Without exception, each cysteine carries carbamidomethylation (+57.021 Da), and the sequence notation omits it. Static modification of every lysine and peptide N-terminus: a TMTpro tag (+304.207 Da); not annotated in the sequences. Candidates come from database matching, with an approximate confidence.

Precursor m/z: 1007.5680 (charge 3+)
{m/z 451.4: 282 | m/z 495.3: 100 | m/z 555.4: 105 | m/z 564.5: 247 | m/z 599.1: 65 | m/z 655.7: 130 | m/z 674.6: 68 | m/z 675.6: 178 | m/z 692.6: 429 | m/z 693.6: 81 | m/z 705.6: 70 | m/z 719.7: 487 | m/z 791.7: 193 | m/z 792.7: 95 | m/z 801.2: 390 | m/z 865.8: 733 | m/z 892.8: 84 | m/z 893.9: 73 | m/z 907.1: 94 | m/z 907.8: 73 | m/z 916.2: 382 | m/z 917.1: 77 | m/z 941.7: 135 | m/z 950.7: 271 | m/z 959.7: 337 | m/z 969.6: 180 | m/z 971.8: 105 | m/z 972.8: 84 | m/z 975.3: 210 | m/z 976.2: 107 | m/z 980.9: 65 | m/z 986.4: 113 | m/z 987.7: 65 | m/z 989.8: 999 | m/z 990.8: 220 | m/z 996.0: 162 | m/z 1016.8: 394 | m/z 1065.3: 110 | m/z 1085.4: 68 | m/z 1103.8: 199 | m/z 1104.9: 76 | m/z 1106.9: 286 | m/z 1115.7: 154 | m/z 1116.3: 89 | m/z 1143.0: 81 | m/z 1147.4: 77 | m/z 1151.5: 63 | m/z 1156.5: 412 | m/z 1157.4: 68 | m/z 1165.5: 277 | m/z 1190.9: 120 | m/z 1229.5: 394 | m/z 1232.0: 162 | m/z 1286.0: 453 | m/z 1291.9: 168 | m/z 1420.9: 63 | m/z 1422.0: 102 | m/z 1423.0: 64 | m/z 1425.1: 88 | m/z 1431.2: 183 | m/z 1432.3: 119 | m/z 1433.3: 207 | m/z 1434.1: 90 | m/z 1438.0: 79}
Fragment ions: y1+ (451.4); y2+ (564.5); y3+ (692.6); y4+ (791.7); y5+ (892.8); y6+ (989.8); y7+ (1103.8); y8+ (1190.9); y9+ (1291.9); b3+ (980.9); b4++ (555.4); b5++ (599.1); b6++ (655.7); b7+ (1438.0); b7++ (719.7); b8++ (801.2); b9++ (865.8); b10++ (916.2); b11++ (959.7); b12++ (1016.8); b13++ (1065.3); b14++ (1115.7); b15++ (1165.5); b16++ (1229.5); b17++ (1286.0); y3-H2O+ (674.6); y3-NH3+ (675.6); y6-H2O+ (971.8); b10-H2O++ (907.1); b11-H2O++ (950.7); b14-H2O++ (1106.9); b15-H2O++ (1156.5); y3+ M+1 (693.6); y6+ M+1 (990.8); y7+ M+1 (1104.9)
Leading candidate: EKNESLQYETSNPTVQLK (confidence 99%)
Mods: only the fixed ones; Monoisotopic mass: 3019.6648 Da; Error: +5.8 ppm; Intensity explained: 75%; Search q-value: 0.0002; Protein: Ligand-dependent nuclear receptor corepressor-like protein (LCORL, Q8N3X6); Protein positions: 396-413; Order taken from the database: E1-N3

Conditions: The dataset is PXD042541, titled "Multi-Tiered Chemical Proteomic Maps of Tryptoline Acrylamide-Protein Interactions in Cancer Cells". Taxon: Homo sapiens. Conditions of this sample: strain: Ramos; material: cells. Proteolysis: trypsin. Peptides were fragmented with CID. MS2 resolution: low (0.5 m/z tolerance).